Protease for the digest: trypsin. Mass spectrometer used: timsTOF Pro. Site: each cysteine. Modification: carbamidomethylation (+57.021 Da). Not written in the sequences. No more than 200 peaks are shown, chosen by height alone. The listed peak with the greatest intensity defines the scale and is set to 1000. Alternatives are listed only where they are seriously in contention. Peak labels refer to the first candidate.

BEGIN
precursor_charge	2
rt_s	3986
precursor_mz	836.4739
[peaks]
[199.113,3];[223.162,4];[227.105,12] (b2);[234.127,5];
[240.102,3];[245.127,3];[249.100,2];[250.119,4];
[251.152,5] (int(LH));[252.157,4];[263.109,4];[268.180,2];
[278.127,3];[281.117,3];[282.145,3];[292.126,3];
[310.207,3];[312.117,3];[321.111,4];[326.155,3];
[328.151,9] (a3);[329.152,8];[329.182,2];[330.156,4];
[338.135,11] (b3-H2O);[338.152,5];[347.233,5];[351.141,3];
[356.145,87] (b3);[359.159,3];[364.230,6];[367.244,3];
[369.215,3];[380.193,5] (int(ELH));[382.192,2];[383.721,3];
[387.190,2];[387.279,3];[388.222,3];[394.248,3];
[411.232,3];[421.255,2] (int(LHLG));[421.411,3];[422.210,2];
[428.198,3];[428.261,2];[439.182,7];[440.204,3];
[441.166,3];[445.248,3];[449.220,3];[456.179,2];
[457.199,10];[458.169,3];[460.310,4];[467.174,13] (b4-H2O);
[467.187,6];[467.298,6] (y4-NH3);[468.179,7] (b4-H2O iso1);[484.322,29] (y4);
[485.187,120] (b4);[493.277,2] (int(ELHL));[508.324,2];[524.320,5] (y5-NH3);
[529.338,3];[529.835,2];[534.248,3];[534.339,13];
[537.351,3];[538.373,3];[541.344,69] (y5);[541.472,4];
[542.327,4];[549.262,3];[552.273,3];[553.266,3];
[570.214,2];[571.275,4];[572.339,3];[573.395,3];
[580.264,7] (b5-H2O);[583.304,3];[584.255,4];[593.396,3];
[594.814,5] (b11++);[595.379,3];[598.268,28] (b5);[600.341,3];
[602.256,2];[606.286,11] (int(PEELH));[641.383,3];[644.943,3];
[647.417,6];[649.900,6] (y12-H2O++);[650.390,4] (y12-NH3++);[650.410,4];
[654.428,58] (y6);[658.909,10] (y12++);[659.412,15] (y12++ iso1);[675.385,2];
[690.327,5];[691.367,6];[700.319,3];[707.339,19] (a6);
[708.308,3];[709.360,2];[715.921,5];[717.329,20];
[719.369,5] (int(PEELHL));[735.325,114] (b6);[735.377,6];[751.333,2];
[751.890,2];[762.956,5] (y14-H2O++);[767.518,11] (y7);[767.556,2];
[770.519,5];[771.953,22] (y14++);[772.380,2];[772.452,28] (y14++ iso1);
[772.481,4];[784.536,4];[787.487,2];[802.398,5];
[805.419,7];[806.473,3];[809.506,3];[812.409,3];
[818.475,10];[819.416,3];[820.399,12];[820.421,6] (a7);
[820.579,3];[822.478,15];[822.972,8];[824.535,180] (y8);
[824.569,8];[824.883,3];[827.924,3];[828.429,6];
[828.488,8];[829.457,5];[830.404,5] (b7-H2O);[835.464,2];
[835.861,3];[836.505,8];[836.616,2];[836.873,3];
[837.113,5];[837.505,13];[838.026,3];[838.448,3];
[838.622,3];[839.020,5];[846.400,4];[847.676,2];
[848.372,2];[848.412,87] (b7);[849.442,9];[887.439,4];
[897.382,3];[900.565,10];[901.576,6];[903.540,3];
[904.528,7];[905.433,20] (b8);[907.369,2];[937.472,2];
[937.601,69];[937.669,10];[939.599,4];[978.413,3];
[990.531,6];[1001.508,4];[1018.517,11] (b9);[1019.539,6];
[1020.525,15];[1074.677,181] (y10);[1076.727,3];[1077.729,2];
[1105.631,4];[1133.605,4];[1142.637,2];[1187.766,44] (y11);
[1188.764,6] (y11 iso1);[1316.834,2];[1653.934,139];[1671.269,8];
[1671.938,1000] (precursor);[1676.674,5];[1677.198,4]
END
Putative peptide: [Formyl]-TPEELHLGILGPVIR
Match probability: 85%
Molecular formula: C76H126N20O22; Intensity explained: 73%; Cleavages seen: 11 of 14; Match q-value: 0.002; Precursor neutral mass: 1670.933 Da; Residues whose order the peaks leave open: P12-R15